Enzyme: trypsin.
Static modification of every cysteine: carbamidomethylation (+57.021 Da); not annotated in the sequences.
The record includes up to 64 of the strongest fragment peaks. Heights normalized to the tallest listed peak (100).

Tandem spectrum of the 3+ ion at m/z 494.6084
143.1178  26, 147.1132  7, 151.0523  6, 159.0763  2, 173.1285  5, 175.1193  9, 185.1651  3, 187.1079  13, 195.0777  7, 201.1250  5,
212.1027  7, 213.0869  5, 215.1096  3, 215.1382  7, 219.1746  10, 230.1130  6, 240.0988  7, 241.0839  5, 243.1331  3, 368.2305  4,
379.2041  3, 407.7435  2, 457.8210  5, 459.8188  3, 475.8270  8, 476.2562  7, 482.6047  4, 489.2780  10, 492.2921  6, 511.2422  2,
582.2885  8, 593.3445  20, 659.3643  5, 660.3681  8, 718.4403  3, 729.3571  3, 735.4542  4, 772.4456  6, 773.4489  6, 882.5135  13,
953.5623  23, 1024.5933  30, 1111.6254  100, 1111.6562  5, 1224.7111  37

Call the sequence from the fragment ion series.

Neutral mass 1480.803 Da (precursor m/z 494.6084, 3+).

y series, C-terminal end first, starting from the mass of water plus a proton (19.018):
y1 175.1193: +156.1015 = R
y3 379.2041: +204.0848 = tentatively F + G, order unknown
y4 492.2921: +113.0880 = L/I
y5 593.3445: +101.0524 = T
y6 735.4542: +142.1097 = K(+14.02)
y7 882.5135: +147.0593 = F
y8 953.5623: +71.0488 = A
y9 1024.5933: +71.0310 = A
y10 1111.6254: +87.0321 = S
y11 1224.7111: +113.0857 = L/I
Step from the final y ion to the whole peptide (MH+): 257.10 = tentatively A + W, or C(+57.02) + P, or E + Q, order unknown

That gives [gap 257.10]LSAAFK(me)TL[gap 204.0848]R; these steps do not settle the rest. Leu and Ile weigh the same, so both are written L.

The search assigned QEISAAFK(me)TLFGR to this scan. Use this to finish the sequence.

257.10 = QE (calculated 257.101)
204.0848 = FG (calculated 204.090)
Calculated mass 1480.804 Da; observed 1480.803 Da.

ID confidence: highly likely, 90%
Fragment matches: 175.1193 is y1; 379.2041 is y3; 492.2921 is y4; 593.3445 is y5; 735.4542 is y6; 368.2305 is y6++; 882.5135 is y7; 953.5623 is y8; 1024.5933 is y9; 1111.6254 is y10; 1224.7111 is y11; 215.1096 is y2-NH3; 240.0988 is b2-H2O; 241.0839 is b2-NH3; 582.2885 is b6-H2O; 729.3571 is b7-H2O; 230.1130 is a2; 159.0763 is int. SA; 173.1285 is int. IS-CO; 201.1250 is int. IS; 215.1382 is int. TL; 243.1331 is int. EI